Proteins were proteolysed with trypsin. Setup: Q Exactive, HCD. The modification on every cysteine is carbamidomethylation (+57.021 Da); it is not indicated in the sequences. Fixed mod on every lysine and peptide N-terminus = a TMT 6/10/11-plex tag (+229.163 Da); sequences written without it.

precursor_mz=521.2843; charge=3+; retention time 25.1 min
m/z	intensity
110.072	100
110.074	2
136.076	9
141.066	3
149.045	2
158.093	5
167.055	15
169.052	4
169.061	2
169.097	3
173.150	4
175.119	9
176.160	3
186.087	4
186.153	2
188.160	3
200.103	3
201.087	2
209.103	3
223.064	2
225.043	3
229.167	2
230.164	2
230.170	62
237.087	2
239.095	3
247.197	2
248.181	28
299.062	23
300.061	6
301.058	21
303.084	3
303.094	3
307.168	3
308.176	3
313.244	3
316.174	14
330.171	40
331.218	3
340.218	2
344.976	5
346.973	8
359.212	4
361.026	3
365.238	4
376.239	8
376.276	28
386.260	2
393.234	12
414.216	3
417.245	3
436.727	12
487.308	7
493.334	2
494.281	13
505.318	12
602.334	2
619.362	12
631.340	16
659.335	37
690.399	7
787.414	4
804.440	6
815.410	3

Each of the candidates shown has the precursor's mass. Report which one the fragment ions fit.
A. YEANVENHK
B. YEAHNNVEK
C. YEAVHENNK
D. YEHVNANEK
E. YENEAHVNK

Answer D: YEHVNANEK. Matched b and y ions per candidate: 2 for A, 3 for B, 2 for C, 9 for D and 2 for E.

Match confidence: 99%
Ions assigned: immonium H = 110.072, immonium Y = 136.076, NA-CO internal = 158.093, NA internal = 186.087, intact tag = 230.170, b(3)^2 = 330.171, a(1) = 365.238, y(1) = 376.276, b(1) = 393.234, b(5)^2 = 436.727, y(2)-H2O = 487.308, a(2) = 494.281, y(2) = 505.318, y(3)-NH3 = 602.334, y(3) = 619.362, a(3) = 631.340, b(3) = 659.335, y(4) = 690.399, y(5)-NH3 = 787.414, y(5) = 804.440